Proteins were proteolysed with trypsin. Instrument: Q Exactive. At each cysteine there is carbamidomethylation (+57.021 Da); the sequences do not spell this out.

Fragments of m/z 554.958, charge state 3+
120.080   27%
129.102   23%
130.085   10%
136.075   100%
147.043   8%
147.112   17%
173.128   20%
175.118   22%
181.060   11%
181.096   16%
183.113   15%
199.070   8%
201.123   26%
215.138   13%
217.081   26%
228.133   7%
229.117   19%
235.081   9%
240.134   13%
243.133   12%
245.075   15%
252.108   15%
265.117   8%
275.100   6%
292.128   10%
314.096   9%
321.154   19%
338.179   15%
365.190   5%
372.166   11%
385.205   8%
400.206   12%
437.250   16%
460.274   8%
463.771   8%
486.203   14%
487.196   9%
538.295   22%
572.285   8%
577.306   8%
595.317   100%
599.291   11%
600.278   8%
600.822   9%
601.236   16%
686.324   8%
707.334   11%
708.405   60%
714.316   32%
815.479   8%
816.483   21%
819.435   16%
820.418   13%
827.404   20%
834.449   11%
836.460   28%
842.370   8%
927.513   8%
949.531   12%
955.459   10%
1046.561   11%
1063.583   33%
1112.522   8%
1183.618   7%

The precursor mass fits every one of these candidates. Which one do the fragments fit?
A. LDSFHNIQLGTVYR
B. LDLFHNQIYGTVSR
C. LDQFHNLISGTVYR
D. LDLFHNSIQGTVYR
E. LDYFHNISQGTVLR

A, sequence LDSFHNIQLGTVYR. Matched ions (b and y): 15 for A, 2 for B, 7 for C, 8 for D and 2 for E.

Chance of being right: 99%
Fragment matches: y1 +R (175.118) | y2 +Y (338.179) | y3 +V (437.250) | y4 +T (538.295) | y5 +G (595.317) | y6 +L (708.405) | y7 +Q (836.460) | y8 +I (949.531) | y9 +N (1063.583) | y10²⁺ +H (600.822) | b2 +LD (229.117) | b5 +SFH (600.278) | b6 +N (714.316) | b7 +I (827.404) | b8 +Q (955.459) | y2-NH3 (321.154) | y5-H2O (577.306) | y7-NH3 (819.435) | y9-NH3 (1046.561) | y10-NH3 (1183.618) | a2 (201.123) | a6 (686.324) | internal NI (228.133) | internal HN (252.108) | internal HNI (365.190) | internal SFH (372.166) | internal SFHN (486.203) | immonium F (120.080) | immonium Y (136.075)